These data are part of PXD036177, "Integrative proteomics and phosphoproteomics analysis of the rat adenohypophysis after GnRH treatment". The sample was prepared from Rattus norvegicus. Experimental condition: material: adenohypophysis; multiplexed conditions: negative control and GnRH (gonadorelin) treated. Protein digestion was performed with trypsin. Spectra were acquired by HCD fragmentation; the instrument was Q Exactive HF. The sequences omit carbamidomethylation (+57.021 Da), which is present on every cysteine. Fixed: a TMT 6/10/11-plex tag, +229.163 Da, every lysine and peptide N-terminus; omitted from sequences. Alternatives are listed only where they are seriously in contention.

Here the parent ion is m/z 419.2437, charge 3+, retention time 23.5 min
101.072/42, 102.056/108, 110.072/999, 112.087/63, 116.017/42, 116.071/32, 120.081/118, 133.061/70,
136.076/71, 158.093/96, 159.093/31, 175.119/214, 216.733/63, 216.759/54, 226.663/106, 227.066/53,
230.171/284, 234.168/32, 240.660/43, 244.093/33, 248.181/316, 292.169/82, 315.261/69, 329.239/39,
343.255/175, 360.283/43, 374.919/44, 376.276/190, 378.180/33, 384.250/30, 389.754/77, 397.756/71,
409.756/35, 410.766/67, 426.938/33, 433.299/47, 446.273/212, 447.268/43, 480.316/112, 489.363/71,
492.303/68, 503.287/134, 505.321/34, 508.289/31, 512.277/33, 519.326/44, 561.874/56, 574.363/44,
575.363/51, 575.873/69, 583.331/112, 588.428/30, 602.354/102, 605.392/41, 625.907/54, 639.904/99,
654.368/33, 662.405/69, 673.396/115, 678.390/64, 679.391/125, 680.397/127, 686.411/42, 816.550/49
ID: LCVAHGITR
Confidence: high
Chemical formula: C51[13C]4H95N16[15N]O14S; Theoretical neutral mass: 1254.7070 Da; Matched intensity: 46%; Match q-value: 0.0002
Fragment ions: 110.072 [immonium H], 230.171 [intact tag], 175.119 [y1], 446.273 [y4], 343.255 [b1], 503.287 [b2], 673.396 [b4], 583.331 [y5], 602.354 [b3], 158.093 [y1-17], 292.169 [y5^2], 315.261 [a1], 112.087 [immonium R-17], 574.363 [a3], 654.368 [y6]